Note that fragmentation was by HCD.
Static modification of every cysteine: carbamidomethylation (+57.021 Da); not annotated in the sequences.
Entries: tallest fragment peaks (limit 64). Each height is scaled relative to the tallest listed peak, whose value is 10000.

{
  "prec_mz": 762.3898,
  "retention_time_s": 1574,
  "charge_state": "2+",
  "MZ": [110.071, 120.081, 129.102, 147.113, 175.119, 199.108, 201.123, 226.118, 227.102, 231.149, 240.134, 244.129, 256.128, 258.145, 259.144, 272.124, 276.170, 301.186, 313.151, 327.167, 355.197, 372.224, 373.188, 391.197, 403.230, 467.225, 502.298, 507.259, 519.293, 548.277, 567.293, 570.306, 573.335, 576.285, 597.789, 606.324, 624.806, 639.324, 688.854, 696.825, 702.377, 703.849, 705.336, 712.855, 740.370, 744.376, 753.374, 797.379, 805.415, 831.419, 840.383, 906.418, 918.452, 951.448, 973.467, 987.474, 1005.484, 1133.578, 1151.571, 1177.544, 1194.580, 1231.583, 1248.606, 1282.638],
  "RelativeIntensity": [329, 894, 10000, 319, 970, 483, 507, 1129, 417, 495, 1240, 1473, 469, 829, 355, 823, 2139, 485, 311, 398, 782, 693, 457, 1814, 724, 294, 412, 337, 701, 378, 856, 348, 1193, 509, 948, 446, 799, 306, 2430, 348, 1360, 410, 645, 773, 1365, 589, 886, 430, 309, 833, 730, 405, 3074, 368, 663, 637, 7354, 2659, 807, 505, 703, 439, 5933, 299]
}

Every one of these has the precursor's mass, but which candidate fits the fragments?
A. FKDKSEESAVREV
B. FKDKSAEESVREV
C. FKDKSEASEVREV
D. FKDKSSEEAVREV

D, that is, FKDKSSEEAVREV. Matches (b and y ions) = 17 for A, 15 for B, 15 for C and 19 for D.

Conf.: 0.99
Fragment ions: 120.081 -> immonium F, 244.129 -> KD internal, 259.144 -> b2-NH3, 276.170 -> b2, 372.224 -> KDK internal, 373.188 -> b3-H2O, 391.197 -> b3, 403.230 -> y3, 502.298 -> y4, 519.293 -> b4, 567.293 -> y10++, 573.335 -> y5, 606.324 -> b5, 624.806 -> y11++, 639.324 -> b11++, 688.854 -> y12++, 702.377 -> y6, 703.849 -> b12++, 831.419 -> y7, 918.452 -> y8, 951.448 -> b8, 987.474 -> y9-H2O, 1005.484 -> y9, 1133.578 -> y10, 1231.583 -> y11-NH3, 1248.606 -> y11